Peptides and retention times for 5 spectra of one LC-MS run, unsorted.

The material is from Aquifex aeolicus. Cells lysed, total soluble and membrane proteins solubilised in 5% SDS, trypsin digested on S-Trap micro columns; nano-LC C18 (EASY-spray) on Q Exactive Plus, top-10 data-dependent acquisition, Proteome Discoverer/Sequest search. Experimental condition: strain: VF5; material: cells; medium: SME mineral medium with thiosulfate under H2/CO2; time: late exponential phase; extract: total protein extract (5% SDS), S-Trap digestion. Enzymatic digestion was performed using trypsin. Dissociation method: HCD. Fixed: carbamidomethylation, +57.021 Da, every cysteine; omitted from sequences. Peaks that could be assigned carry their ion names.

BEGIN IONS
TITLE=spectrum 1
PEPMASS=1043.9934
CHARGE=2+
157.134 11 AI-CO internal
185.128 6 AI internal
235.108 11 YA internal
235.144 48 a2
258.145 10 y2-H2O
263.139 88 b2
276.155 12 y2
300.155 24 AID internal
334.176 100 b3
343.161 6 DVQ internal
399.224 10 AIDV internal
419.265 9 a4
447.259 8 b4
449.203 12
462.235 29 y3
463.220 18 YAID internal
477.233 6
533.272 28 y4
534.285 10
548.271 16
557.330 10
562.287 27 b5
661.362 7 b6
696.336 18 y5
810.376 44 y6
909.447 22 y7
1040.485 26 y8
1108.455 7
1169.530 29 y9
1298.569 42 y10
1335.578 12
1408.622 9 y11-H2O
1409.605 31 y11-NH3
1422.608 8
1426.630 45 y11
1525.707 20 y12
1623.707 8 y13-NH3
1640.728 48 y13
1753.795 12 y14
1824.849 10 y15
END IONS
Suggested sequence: VYAIDVQEEMVNYAWEK
Estimated confidence: near certain, 99%
Not ruled out: none close
Recorded at 134.3 min

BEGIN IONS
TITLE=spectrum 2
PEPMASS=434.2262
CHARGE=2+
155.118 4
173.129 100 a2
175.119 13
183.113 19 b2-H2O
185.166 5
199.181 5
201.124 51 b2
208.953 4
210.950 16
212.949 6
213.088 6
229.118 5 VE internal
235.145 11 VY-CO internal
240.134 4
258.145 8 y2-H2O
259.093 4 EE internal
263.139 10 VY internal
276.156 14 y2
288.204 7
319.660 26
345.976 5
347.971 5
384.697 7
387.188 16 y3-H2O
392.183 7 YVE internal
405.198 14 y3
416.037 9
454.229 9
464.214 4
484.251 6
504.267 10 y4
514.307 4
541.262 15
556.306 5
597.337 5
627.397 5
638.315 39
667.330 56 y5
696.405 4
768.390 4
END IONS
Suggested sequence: TVYVEEK
Estimated confidence: near certain, 99%
Not ruled out: none close
Recorded at 18.8 min

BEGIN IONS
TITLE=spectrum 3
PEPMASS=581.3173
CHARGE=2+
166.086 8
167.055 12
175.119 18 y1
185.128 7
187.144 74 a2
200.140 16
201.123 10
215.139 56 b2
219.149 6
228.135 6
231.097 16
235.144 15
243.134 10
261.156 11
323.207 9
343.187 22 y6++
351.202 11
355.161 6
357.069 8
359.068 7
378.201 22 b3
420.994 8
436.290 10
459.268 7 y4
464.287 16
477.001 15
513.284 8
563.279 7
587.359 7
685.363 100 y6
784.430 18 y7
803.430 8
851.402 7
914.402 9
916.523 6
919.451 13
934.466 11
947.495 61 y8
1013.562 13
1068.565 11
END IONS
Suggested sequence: TIYVPENVAR
Estimated confidence: near certain, 99%
Not ruled out: none close
Recorded at 70.5 min

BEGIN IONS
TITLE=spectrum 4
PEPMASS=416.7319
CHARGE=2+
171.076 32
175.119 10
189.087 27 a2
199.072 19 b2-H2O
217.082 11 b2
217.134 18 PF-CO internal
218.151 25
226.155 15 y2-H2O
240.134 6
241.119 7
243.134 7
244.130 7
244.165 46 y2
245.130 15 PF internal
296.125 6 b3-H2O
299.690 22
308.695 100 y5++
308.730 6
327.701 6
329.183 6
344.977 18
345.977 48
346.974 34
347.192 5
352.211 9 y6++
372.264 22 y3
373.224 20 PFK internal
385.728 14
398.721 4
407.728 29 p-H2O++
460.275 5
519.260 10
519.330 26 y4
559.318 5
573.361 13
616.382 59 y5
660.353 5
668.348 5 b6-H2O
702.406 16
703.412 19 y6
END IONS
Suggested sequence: ESPFKPK
Estimated confidence: near certain, 99%
Not ruled out: none close
Likely also present: KELIEAK (2+), giving 218.15 is y2 | 347.19 is y3 | 460.28 is y4 | 573.36 is y5 | 702.41 is y6
Recorded at 13.8 min

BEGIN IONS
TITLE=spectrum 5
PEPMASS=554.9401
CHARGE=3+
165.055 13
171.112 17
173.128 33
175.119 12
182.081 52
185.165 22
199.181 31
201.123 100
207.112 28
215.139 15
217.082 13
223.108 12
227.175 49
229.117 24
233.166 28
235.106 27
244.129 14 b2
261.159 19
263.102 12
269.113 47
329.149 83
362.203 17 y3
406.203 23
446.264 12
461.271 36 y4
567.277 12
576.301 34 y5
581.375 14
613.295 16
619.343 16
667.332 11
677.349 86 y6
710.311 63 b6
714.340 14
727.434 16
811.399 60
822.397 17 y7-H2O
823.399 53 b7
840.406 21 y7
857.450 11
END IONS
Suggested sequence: KDFFGDLYTDVNTK
Estimated confidence: near certain, 99%
Not ruled out: none close
Recorded at 118.8 min